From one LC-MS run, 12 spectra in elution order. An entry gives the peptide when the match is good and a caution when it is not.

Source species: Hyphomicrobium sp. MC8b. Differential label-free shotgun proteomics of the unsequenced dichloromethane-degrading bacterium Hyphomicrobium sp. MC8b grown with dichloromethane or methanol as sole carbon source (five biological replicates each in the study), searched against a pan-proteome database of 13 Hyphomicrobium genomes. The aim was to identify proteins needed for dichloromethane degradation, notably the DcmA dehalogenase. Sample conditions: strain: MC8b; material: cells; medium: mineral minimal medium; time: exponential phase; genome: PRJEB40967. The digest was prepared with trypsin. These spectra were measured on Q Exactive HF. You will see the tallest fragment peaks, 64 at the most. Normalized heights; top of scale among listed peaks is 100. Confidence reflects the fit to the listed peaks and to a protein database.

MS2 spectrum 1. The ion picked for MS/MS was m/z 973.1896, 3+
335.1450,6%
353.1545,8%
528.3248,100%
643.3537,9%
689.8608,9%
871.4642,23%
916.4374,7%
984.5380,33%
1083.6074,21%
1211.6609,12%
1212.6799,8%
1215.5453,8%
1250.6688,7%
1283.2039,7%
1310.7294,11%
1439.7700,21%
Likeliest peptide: NTHPGKIVSTSQQVEVQVLEVDPQKR as its M+1 isotope, probability 0.85; anything else, probability 0.15
Theoretical neutral mass: 2915.5465 Da
Labelled peaks:
m/z 335.1450: b3-H2O
m/z 353.1545: b3
m/z 528.3248: y4
m/z 643.3537: y5
m/z 689.8608: b13^2
m/z 871.4642: y7
m/z 984.5380: y8
m/z 1083.6074: y9
m/z 1211.6609: y10
m/z 1250.6688: b12
m/z 1310.7294: y11
m/z 1439.7700: y12

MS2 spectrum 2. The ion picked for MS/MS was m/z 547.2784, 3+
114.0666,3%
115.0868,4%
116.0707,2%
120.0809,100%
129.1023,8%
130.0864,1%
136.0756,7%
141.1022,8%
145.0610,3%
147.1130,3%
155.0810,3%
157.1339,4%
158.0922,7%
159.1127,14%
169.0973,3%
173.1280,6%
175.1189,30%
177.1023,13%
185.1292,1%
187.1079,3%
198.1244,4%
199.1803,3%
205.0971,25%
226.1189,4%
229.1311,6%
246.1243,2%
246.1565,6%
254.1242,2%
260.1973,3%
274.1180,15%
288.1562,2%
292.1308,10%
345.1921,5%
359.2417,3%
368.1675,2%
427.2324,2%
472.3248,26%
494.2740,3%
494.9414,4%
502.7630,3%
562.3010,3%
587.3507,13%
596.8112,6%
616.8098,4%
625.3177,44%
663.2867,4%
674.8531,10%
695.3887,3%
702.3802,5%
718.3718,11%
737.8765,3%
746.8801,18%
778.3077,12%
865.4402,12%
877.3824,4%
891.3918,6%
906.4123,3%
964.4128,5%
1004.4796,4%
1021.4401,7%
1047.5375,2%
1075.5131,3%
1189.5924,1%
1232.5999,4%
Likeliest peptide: no reliable match

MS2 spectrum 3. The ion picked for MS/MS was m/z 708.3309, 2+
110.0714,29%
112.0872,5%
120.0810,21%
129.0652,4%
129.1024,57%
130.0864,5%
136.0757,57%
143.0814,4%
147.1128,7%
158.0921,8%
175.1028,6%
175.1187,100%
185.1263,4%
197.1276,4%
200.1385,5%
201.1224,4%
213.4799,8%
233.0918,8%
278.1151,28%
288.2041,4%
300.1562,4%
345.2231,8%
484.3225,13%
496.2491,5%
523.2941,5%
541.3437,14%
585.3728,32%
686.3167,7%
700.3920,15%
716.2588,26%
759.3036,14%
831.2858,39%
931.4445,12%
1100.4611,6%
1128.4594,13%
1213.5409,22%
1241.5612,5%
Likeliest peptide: YNFPGDDTPVIR, carrying a sodium ion in place of a proton (+21.982 Da) at an undetermined site, probability 0.90
Labelled peaks:
m/z 112.0872: imm(R-NH3)
m/z 120.0810: imm(F)
m/z 136.0757: imm(Y)
m/z 158.0921: y1-NH3
m/z 175.1187: y1
m/z 197.1276: PV internal
m/z 278.1151: b2
m/z 288.2041: y2
m/z 484.3225: y4
m/z 496.2491: y9^2
m/z 585.3728: y5
m/z 700.3920: y6
m/z 716.2588: b6
m/z 831.2858: b7
m/z 1100.4611: a10
m/z 1128.4594: b10
m/z 1213.5409: a11
m/z 1241.5612: b11

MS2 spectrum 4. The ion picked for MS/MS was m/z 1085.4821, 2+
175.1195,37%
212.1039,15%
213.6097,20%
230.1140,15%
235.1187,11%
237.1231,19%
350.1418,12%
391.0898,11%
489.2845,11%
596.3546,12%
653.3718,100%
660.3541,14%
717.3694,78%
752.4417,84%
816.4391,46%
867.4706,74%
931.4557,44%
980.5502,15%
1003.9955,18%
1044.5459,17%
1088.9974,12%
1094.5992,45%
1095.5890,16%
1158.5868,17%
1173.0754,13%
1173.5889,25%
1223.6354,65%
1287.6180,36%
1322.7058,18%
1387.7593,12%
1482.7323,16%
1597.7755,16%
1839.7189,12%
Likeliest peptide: GASYEDC[+57.0215]VENIDVGGPAM[+15.9949]IR as its M+1 isotope, probability 0.75; GASYEDC[+57.0215]VENIDVGGP[+15.9949]AMIR as its M+1 isotope, probability 0.15
The doubt is over which residue is modified.
Labelled peaks for the first candidate:
m/z 175.1195: y1
m/z 212.1039: GGP internal
m/z 653.3718: y7-CH4SO
m/z 660.3541: y6
m/z 717.3694: y7
m/z 752.4417: y8-CH4SO
m/z 816.4391: y8
m/z 867.4706: y9-CH4SO
m/z 931.4557: y9
m/z 980.5502: y10-CH4SO
m/z 1044.5459: y10
m/z 1158.5868: y11
m/z 1223.6354: y12-CH4SO
m/z 1287.6180: y12
m/z 1322.7058: y13-CH4SO
m/z 1482.7323: y14-CH4SO

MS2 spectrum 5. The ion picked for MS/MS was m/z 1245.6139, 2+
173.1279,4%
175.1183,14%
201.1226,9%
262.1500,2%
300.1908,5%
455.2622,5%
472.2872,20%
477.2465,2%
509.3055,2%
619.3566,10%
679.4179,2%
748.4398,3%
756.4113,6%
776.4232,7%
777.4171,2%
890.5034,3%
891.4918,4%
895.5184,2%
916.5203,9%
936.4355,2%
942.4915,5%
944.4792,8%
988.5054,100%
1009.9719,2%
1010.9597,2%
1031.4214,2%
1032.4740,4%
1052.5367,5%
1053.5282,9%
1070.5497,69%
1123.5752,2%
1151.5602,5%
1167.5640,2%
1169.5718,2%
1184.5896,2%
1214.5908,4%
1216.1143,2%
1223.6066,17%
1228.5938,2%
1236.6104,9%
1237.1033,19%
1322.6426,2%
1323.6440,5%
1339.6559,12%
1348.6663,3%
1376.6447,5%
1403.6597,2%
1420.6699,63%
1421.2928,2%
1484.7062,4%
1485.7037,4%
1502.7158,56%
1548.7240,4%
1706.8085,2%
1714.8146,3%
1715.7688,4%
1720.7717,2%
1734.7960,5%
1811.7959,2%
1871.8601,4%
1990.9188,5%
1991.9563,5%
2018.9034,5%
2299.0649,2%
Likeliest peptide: none found

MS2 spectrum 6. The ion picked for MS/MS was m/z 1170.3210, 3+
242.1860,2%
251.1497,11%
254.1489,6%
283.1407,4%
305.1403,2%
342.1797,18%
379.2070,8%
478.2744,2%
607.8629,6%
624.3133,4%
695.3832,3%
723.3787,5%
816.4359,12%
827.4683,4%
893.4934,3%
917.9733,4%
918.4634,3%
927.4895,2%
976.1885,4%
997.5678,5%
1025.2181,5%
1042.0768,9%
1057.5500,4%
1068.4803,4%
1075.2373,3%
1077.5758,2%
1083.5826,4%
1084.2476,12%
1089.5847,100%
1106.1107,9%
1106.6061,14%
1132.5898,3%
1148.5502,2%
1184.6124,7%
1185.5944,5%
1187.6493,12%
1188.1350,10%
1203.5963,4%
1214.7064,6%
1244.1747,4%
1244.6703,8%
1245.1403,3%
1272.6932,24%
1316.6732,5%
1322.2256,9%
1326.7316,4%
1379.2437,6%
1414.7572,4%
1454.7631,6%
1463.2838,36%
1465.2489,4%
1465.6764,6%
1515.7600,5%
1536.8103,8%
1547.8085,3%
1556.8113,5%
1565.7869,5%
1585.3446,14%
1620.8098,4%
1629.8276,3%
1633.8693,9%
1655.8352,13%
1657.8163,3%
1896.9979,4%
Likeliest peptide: LKPPFPANVGLYGAPTTINNVESIAVTGEILRR as its M+1 isotope, probability 0.90
Theoretical neutral mass: 3506.9249 Da; Protein: NADH-quinone oxidoreductase subunit F (HYPDE_28868, N0B5H5); Protein positions: 190-222
Labelled peaks:
m/z 242.1860: b2
m/z 283.1407: PAN internal
m/z 342.1797: PPF internal
m/z 607.8629: y11^2
m/z 624.3133: PPFPAN internal
m/z 827.4683: y7-NH3
m/z 997.5678: y9-NH3
m/z 1042.0768: y19^2
m/z 1089.5847: y31^3
m/z 1106.1107: y21^2
m/z 1106.6061: y21^2 13C
m/z 1187.6493: y22^2
m/z 1214.7064: y11
m/z 1244.1747: y23^2
m/z 1244.6703: y23^2 13C
m/z 1272.6932: y24^2
m/z 1322.2256: y25^2
m/z 1326.7316: y12-NH3
m/z 1379.2437: y26^2
m/z 1414.7572: y27^2
m/z 1454.7631: y28-NH3^2
m/z 1463.2838: y28^2
m/z 1536.8103: y29^2
m/z 1585.3446: y30^2
m/z 1633.8693: y31^2

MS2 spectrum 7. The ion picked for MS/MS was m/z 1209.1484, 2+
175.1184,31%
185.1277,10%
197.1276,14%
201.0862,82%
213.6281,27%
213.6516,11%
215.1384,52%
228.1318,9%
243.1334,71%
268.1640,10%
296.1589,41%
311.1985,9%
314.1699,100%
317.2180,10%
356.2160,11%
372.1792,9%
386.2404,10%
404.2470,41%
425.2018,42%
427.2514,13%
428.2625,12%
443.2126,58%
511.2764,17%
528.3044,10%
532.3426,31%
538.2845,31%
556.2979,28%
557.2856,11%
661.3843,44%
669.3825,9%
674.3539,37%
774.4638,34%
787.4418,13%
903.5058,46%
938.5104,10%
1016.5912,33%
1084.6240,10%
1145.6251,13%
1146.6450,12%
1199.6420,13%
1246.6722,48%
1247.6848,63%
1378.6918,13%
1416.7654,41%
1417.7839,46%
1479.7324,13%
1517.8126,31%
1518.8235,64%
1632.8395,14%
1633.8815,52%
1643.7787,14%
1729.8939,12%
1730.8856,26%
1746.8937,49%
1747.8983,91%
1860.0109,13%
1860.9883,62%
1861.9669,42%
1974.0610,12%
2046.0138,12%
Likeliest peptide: ELAELLNDTGLTEIEIEKSGLK as its M+2 isotope, probability 0.70; ELAELLN[+0.9840]DTGLTEIEIEKSGLK as its M+1 isotope, probability 0.25
Deamidation and a 13C precursor both add about 1 Da.
Protein: Biotin carboxyl carrier protein of acetyl-CoA carboxylase (HYPDE_27673, N0B159); Protein positions: 20-41
Labelled peaks for the first candidate:
m/z 185.1277: LA internal
m/z 201.0862: AE internal
m/z 215.1384: a2
m/z 228.1318: LN internal
m/z 243.1334: b2
m/z 296.1589: b3-H2O
m/z 314.1699: b3
m/z 317.2180: y3
m/z 356.2160: ELL internal
m/z 386.2404: y4-H2O
m/z 404.2470: y4
m/z 425.2018: b4-H2O
m/z 427.2514: LAEL internal
m/z 443.2126: b4
m/z 532.3426: y5
m/z 538.2845: b5-H2O
m/z 556.2979: b5
m/z 661.3843: y6
m/z 669.3825: b6
m/z 774.4638: y7
m/z 903.5058: y8
m/z 1016.5912: y9
m/z 1145.6251: y10
m/z 1199.6420: prec-NH3^2
m/z 1246.6722: y11
m/z 1247.6848: y11 13C
m/z 1416.7654: y13
m/z 1517.8126: y14
m/z 1518.8235: y14 13C
m/z 1632.8395: y15
m/z 1729.8939: y16-NH3
m/z 1730.8856: y16-NH3 13C
m/z 1746.8937: y16
m/z 1747.8983: y16 13C
m/z 1860.0109: y17

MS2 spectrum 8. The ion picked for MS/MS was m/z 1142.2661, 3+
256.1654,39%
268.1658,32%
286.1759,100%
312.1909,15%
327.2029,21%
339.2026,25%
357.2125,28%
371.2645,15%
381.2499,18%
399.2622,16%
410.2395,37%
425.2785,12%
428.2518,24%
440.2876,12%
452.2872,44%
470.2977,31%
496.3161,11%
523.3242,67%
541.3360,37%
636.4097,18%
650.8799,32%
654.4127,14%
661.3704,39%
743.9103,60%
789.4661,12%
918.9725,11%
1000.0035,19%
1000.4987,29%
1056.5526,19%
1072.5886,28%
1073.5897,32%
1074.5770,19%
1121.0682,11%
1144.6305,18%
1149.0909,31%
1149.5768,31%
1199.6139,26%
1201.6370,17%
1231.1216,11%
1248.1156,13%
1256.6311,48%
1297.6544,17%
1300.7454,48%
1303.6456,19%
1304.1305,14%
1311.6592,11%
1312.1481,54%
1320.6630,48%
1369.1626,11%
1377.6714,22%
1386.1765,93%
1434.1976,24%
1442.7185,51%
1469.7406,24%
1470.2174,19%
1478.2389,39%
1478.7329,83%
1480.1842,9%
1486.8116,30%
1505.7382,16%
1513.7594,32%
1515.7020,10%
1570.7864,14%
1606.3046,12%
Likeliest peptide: no confident match

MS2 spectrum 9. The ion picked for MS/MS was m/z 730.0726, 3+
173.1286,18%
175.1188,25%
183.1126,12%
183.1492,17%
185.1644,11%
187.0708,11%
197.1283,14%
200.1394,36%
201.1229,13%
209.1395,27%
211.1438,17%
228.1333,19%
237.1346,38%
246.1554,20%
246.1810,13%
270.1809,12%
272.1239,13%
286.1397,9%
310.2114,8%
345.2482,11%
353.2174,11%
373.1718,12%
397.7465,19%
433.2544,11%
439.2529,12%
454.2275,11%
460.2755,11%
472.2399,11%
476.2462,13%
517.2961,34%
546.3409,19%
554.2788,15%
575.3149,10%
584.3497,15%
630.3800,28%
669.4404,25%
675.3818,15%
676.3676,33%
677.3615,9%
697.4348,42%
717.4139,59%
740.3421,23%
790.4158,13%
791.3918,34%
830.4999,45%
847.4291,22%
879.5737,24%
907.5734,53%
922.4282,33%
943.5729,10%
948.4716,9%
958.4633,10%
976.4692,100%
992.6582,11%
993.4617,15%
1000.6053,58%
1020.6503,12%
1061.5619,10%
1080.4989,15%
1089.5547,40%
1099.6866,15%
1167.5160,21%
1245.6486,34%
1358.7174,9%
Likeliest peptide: SIRLNIPLLSSAMDTVTEAR as its M+1 isotope, probability 0.90
Theoretical neutral mass: 2186.1729 Da; Protein: Inosine-5'-monophosphate dehydrogenase (guaB, A0A1I7NJT1); Protein positions: 42-61
Labelled peaks:
m/z 173.1286: a2
m/z 175.1188: y1
m/z 183.1126: b2-H2O
m/z 201.1229: b2
m/z 246.1554: y2
m/z 397.7465: b7^2
m/z 476.2462: y4
m/z 575.3149: y5
m/z 584.3497: b5
m/z 669.4404: a6
m/z 676.3676: y6
m/z 697.4348: b6
m/z 791.3918: y7
m/z 879.5737: a8
m/z 907.5734: b8
m/z 922.4282: y8
m/z 992.6582: a9
m/z 993.4617: y9
m/z 1020.6503: b9
m/z 1080.4989: y10

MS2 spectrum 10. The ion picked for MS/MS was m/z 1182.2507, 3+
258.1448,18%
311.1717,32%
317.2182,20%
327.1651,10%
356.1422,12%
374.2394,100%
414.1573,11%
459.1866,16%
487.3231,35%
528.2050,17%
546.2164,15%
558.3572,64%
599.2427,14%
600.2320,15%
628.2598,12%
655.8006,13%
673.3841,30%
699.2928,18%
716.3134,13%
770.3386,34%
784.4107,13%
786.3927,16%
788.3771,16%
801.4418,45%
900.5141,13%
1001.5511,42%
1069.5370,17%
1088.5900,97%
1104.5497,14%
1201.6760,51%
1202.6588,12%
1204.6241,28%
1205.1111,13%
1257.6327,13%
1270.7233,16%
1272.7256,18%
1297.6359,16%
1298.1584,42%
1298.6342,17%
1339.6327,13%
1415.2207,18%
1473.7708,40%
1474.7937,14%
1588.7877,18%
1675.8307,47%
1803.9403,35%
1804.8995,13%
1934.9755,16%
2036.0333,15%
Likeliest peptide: VASASDNAAYWSIATSMRSDNAALSTVQDALGLGK as its M+3 isotope, probability 0.85; anything else, probability 0.15
Theoretical neutral mass: 3540.7155 Da; Protein: Flagellin (HYPDE_38648, N0B704); Protein positions: 39-73
Labelled peaks:
m/z 258.1448: b3
m/z 311.1717: b4-H2O
m/z 317.2182: y3
m/z 374.2394: y4
m/z 487.3231: y5
m/z 558.3572: y6
m/z 628.2598: b7-NH3
m/z 673.3841: y7
m/z 699.2928: b8-NH3
m/z 716.3134: b8
m/z 770.3386: b9-NH3
m/z 784.4107: y8-NH3
m/z 801.4418: y8
m/z 900.5141: y9
m/z 1001.5511: y10
m/z 1088.5900: y11
m/z 1201.6760: y12
m/z 1272.7256: y13

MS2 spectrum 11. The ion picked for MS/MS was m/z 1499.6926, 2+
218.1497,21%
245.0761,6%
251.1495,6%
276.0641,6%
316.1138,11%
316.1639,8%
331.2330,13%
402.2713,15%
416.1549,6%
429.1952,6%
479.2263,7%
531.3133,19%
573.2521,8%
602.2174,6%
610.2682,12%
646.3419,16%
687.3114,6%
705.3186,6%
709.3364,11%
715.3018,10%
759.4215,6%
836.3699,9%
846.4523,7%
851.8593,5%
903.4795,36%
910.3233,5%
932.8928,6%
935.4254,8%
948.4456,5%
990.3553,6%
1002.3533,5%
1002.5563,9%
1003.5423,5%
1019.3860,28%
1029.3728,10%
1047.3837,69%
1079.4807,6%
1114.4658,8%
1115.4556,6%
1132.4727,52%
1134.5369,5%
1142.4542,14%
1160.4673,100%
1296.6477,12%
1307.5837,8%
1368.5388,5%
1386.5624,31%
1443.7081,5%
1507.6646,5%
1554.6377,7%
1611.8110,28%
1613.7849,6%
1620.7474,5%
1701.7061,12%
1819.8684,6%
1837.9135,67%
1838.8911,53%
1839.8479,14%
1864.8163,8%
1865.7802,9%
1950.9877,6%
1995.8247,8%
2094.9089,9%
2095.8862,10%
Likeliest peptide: GLC[+57.0215]N[+0.9840]GEYDHLPEPAFYMVGSIDEAIAK as its M+1 isotope, probability 0.90
Theoretical neutral mass: 2996.3572 Da; Protein: ATP synthase subunit beta (atpD, A0A1I7NTC5); Protein positions: 443-469
Labelled peaks:
m/z 218.1497: y2
m/z 245.0761: DE internal
m/z 251.1495: HL internal
m/z 276.0641: C[+57.0215]N[+0.9840] internal
m/z 316.1138: DEA internal
m/z 316.1639: PAF internal
m/z 331.2330: y3
m/z 402.2713: y4
m/z 416.1549: YDH internal
m/z 429.1952: IDEA internal
m/z 479.2263: PAFY internal
m/z 531.3133: y5
m/z 610.2682: PAFYM internal
m/z 646.3419: y6
m/z 709.3364: PAFYMV internal
m/z 759.4215: y7
m/z 846.4523: y8
m/z 903.4795: y9
m/z 910.3233: b8
m/z 932.8928: b16^2
m/z 1002.5563: y10
m/z 1019.3860: a9
m/z 1029.3728: b9-H2O
m/z 1047.3837: b9
m/z 1132.4727: a10
m/z 1142.4542: b10-H2O
m/z 1160.4673: b10
m/z 1296.6477: y12
m/z 1368.5388: b12-H2O
m/z 1386.5624: b12
m/z 1443.7081: y13
m/z 1554.6377: b14
m/z 1611.8110: y15
m/z 1701.7061: b15
m/z 1819.8684: y17-H2O
m/z 1837.9135: y17
m/z 1950.9877: y18
m/z 1995.8247: b17
m/z 2094.9089: b18

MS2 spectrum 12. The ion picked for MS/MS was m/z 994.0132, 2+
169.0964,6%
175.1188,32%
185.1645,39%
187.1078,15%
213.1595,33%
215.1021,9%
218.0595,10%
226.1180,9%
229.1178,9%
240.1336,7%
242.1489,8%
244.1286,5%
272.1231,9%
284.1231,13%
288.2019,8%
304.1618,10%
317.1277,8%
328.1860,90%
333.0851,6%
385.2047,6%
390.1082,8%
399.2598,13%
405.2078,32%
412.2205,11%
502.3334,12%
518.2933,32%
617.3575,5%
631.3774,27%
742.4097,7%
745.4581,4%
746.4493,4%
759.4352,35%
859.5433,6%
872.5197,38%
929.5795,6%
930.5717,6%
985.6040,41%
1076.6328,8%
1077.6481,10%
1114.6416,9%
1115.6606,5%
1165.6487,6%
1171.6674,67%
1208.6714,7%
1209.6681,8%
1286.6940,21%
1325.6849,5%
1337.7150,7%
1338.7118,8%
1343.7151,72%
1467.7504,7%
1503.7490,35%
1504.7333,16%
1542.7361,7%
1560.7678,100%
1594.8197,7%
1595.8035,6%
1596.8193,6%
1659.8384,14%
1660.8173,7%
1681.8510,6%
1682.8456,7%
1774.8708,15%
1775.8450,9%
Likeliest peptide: unassigned